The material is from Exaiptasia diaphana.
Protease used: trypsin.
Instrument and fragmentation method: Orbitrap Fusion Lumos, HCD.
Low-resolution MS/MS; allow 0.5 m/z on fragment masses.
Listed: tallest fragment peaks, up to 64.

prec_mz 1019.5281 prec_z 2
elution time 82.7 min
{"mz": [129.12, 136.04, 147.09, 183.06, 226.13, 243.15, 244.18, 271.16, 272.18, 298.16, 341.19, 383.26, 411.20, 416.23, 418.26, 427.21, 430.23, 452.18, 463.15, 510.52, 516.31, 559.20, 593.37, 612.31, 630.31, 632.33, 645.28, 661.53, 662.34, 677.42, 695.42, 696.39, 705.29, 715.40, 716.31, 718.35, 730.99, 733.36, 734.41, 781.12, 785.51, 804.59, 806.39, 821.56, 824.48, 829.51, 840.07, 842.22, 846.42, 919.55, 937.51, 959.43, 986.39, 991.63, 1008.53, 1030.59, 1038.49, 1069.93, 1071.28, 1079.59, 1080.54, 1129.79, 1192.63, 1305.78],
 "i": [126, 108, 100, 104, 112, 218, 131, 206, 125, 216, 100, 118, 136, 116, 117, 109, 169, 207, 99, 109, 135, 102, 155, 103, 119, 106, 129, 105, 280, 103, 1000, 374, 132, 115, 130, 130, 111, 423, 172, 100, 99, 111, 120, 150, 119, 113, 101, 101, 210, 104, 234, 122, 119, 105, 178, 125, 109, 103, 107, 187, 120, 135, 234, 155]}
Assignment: (cam)-NVFDEAILAALEPPEQPK 50%
Measured neutral mass: 2037.042 Da
Assignments:
y1-H2O+ 129.12
y1+ 147.09
y2-H2O+ 226.13
a2+ 243.15
y2+ 244.18
b2+ 271.16
b3+ 418.26
b4-NH3+ 516.31
b5-NH3+ 645.28
b5+ 662.34
y6-H2O+ 677.42
y6+ 695.42
y6+ isotope 696.39
a6+ 705.29
b6-H2O+ 715.40
b6-NH3+ 716.31
b6+ 733.36
b6+ isotope 734.41
y7-H2O+ 806.39
y7+ 824.48
b7+ 846.42
y8-H2O+ 919.55
y8+ 937.51
b8+ 959.43
y9+ 1008.53
b9+ 1030.59
y10+ 1079.59
y10+ isotope 1080.54
y11+ 1192.63
y12+ 1305.78